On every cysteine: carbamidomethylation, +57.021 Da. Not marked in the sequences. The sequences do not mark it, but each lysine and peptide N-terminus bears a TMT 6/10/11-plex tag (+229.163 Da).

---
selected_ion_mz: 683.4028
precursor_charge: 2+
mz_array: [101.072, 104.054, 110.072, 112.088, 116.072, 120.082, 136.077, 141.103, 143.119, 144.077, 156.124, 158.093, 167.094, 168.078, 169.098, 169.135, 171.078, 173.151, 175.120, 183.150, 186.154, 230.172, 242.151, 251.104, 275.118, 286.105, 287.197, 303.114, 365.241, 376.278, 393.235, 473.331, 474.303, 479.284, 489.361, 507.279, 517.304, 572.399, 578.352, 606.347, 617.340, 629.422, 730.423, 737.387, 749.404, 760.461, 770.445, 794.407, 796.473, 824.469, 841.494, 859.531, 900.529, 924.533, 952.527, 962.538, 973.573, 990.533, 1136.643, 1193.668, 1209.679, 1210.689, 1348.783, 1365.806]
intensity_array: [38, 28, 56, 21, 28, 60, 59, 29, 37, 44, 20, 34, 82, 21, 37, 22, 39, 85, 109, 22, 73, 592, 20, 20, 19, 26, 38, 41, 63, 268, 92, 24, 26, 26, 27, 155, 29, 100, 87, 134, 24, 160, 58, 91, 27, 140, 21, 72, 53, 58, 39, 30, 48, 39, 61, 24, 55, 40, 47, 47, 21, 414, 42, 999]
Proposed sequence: YNVMGPVK (confidence 0.99)
Modified residues: only the fixed ones
Calculated monoisotopic mass: 1364.7892 Da
Precursor mass error: +1.4 ppm
Share of listed intensity explained: 60%
Bond coverage: 6 of 7
Protein match: Enoyl-[acyl-carrier-protein] reductase [NADH] (fabI2, Q0K0R0)
Position in protein: 161-168
Protein's organism: Cupriavidus necator
Observed mass: 1364.791 Da
Specificity: one end was not made by the enzyme
Stretches of unproven order: P6-V7
Assignments: 104.054 M immonium | 136.077 Y immonium | 230.172 tag ion | 365.241 a1 | 376.278 y1 | 393.235 b1 | 479.284 a2 | 507.279 b2 | 572.399 y3 | 578.352 a3 | 606.347 b3 | 629.422 y4 | 737.387 b4 | 760.461 y5 | 794.407 b5 | 859.531 y6 | 962.538 a7 | 973.573 y7 | 990.533 b7 | 1365.806 precursor

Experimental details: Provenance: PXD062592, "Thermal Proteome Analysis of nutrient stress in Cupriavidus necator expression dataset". The specimen is from Cupriavidus necator H16. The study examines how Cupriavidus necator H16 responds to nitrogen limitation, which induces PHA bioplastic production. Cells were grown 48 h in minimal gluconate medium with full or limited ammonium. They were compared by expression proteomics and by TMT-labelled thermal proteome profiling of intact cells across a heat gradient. Experimental condition: strain: H16; material: cells. Protease used: trypsin. The mass spectrometer used for acquisition was Q Exactive. Fragments with a clear isotope pattern were recalculated as singly charged ions.